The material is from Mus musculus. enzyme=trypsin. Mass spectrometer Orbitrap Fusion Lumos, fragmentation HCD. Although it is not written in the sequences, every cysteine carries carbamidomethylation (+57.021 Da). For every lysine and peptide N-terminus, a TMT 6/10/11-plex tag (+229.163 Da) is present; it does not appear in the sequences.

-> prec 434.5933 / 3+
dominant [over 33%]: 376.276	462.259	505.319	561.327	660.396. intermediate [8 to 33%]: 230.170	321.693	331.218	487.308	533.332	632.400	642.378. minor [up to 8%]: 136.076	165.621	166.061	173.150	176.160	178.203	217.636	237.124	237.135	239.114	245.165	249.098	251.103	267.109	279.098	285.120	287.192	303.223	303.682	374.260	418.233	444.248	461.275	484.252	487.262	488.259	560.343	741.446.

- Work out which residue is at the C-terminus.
  Lysine, K.

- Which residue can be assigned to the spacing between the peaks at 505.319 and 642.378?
  For a gap of 137.059, the match is histidine (H), with residue mass 137.059.

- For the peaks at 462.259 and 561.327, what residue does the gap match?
  The match is valine (V): gap 99.068, residue mass 99.068.

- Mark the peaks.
  376.276 is y1, 505.319 is y2, 642.378 is y3, 321.693 is y3^2, 741.446 is y4, 331.218 is b1, 462.259 is b2, 561.327 is b3, 660.396 is b4, 487.308 is y2-H2O, 444.248 is b2-H2O, 303.223 is a1, 533.332 is a3, 632.400 is a4, 237.135 is int VH, 239.114 is int HE-CO, 249.098 is int HE-H2O, 267.109 is int HE, 230.170 is cleaved tag

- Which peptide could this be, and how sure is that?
  TMVVHEK
Confidence in the match: 0.99